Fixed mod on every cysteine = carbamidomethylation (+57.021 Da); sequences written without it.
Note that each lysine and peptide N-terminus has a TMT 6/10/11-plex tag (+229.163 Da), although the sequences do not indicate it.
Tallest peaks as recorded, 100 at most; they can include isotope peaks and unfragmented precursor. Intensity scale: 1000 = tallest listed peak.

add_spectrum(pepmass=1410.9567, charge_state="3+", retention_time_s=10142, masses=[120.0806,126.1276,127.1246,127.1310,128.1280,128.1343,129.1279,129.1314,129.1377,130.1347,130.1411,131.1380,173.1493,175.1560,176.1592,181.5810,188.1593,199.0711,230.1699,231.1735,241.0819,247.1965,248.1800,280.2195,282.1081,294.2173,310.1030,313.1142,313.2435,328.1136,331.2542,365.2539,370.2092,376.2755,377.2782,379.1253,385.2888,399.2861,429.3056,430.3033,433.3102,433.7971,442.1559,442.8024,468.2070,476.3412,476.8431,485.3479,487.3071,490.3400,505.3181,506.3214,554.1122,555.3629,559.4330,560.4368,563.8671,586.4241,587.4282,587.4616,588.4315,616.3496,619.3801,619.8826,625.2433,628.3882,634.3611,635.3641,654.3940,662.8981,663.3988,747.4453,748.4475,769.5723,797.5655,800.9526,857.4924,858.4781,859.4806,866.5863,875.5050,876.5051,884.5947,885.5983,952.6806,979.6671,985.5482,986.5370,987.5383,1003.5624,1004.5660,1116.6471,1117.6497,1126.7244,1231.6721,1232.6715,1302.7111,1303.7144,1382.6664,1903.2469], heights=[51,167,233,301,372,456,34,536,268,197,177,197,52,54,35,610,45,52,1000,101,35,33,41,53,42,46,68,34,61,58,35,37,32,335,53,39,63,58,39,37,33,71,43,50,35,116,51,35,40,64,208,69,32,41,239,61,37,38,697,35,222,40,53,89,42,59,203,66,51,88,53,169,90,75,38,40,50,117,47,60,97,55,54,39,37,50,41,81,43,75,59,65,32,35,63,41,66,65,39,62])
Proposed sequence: KPLSIEES[Phospho]FENS[Phospho]EES[Phospho]EES[Phospho]VADIQQLEEK - highly likely
Mods: phosphorylation on S8, phosphorylation on S12, phosphorylation on S15 and phosphorylation on S18
Intensity explained: 79%
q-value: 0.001
Taxon: Plasmodium falciparum
Neutral mass: 4229.848 Da
Stretches of unproven order: P2-L3, I5-E6, S8-V19
Fragment matches: F immonium 120.0806 | tag reporter 126.1276 | tag reporter 127.1246 | tag reporter 127.1310 | tag reporter 128.1280 | tag reporter 128.1343 | tag reporter 129.1279 | tag reporter 129.1314 | tag reporter 129.1377 | tag reporter 130.1347 | tag reporter 130.1411 | tag reporter 131.1380 | cleaved tag 230.1699 | cleaved tag isotope 231.1735 | b1^2+ 294.2173 | int IQQ 370.2092 | y1 376.2755 | y1 isotope 377.2782 | b3^2+ 399.2861 | b4-H2O^2+ 433.7971 | b4^2+ 442.8024 | y2-H2O 487.3071 | b5-H2O^2+ 490.3400 | y2 505.3181 | y2 isotope 506.3214 | a1 559.4330 | a1 isotope 560.4368 | b6^2+ 563.8671 | b1 587.4282 | b1 isotope 588.4315 | y3-H2O 616.3496 | b7-H2O^2+ 619.3801 | b7^2+ 628.3882 | y3 634.3611 | y3 isotope 635.3641 | b8-H3PO4^2+ 662.8981 | b8-H3PO4^2+ isotope 663.3988 | y4 747.4453 | y4 isotope 748.4475 | a3 769.5723 | b3 797.5655 | b10-H3PO4^2+ 800.9526 | y5-H2O 857.4924 | y5-NH3 858.4781 | y5-NH3 isotope 859.4806 | b4-H2O 866.5863 | y5 875.5050 | y5 isotope 876.5051 | b4 884.5947 | b4 isotope 885.5983 | b5-H2O 979.6671 | y6-H2O 985.5482 | y6-NH3 986.5370 | y6-NH3 isotope 987.5383 | y6 1003.5624 | y6 isotope 1004.5660 | y7 1116.6471 | y7 isotope 1117.6497 | b6 1126.7244 | y8 1231.6721 | y8 isotope 1232.6715 | y9 1302.7111 | y9 isotope 1303.7144

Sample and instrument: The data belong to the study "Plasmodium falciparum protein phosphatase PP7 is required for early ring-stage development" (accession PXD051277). In terms of species, the sample is from Plasmodium falciparum 3D7. Experimental condition: strain: 3D7 DiCre PP7-HA:loxP; material: schizonts (saponin-lysed parasite pellet); medium: RPMI 1640 with Albumax II in human erythrocytes; extract: SMOAC phosphopeptide enrichment, basic reversed-phase fractionation; tmt channels: vehicle (DMSO) vs rapamycin-induced PP7 disruption, 5 each; fraction: fraction 4. The peptides come from proteins digested with trypsin. These are HCD spectra acquired on Orbitrap Eclipse.